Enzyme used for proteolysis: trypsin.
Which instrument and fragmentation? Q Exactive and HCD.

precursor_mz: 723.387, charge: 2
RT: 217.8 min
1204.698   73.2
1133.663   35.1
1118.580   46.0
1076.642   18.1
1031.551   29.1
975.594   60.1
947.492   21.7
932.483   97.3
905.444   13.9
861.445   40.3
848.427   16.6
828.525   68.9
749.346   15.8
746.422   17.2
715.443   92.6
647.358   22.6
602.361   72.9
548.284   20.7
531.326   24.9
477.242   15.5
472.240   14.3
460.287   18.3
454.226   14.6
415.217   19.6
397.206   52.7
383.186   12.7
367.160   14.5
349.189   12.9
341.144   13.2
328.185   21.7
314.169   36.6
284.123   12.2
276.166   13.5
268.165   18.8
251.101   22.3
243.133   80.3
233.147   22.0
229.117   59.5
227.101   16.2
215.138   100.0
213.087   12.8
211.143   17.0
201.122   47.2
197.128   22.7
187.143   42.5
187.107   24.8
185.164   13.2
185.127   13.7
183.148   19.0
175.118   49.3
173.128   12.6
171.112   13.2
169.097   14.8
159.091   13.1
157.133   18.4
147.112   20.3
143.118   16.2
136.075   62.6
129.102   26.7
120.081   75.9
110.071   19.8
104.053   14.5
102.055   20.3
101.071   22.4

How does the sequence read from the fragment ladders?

At charge 2+, a precursor m/z of 723.387 gives a neutral mass of 1444.759 Da.

y ions: C-terminus first, starting mass water plus a proton (19.018):
y1 147.112: +128.094 = K
y3 349.189: +202.077 = tentatively A + M, or D + S, or T + T, order unknown
y4 477.242: +128.053 = Q
y5 548.284: +71.042 = A
y7 746.422: +198.138 = a mass that would fit V + V
y8 861.445: +115.023 = a mass that would fit D
y9 932.483: +71.038 = A
y10 1031.551: +99.068 = V
y11 1118.580: +87.029 = S
MH+ - last y ion: 327.19 = residues not identified by this step

With a proton (1.007) as the starting point, the b ladder from the N-terminus reads:
b2 229.117: +228.110 = tentatively D + L/I, or E + V, or M + P, order unknown
b3 328.185: +99.068 = V
b4 415.217: +87.032 = S

So far the sequence reads <gap 228.110>VSVA<gap 115.023><gap 198.138>AQ<gap 202.077>K, with masses in place of the unread parts.

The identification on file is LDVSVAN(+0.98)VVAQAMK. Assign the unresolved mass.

LD accounts for the 228.110 gap (calc. 228.111).
N(+0.98) accounts for the 115.023 gap (calc. 115.027).
VV accounts for the 198.138 gap (calc. 198.137).
AM accounts for the 202.077 gap (calc. 202.078).
Peptide mass: 1444.760 Da (calculated).

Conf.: high
Ions assigned: imm(Q) = 101.071, imm(M) = 104.053, y1-H2O = 129.102, y1 = 147.112, a2 = 201.122, b2 = 229.117, internal N(+0.98)VV = 314.169, b3 = 328.185, y3 = 349.189, b4-H2O = 397.206, b4 = 415.217, y4 = 477.242, y5 = 548.284, y7 = 746.422, y8 = 861.445, y9 = 932.483, y10 = 1031.551, y11 = 1118.580